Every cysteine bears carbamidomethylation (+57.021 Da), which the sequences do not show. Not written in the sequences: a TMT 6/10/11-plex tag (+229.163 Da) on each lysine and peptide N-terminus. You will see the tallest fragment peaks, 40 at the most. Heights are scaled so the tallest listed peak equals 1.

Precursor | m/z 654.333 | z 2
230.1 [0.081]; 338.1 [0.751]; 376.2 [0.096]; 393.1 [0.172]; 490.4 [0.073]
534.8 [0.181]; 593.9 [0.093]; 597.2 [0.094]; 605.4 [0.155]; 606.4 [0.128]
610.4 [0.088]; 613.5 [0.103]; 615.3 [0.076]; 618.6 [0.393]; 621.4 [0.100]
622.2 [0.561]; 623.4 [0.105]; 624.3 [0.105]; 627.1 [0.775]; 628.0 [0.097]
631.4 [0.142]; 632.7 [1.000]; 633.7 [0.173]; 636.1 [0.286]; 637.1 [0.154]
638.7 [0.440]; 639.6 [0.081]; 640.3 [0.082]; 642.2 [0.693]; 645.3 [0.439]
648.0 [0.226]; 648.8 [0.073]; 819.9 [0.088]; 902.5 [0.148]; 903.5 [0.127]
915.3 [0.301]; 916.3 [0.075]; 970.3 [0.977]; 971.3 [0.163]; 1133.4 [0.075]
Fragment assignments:
y2	338.1
b1	393.1
b3	627.1
b3 M+1	628.0
precursor-18(2+)	645.3
y7	915.3
y7 M+1	916.3
b6	970.3
b6 M+1	971.3
b7	1133.4
Match: YPHVEDYR (fairly high, 95%)
Modified residues: only the fixed ones; Chemical formula: C57[13C]4H87N14[15N]O17; Calculated mass: 1306.6509 Da; Intensity explained: 38%; Backbone bonds with an ion: 4 of 7; Species: Homo sapiens; Observed mass: 1306.651 Da

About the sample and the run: The sample was prepared from Homo sapiens. Sample details: material: cultured cells (cell lysate); medium: RPMI with 10% FBS. Proteins were cut into peptides with trypsin. The instrument in this experiment was Orbitrap Fusion Lumos; ions were fragmented by CID. MS2 resolution: low (0.5 m/z tolerance).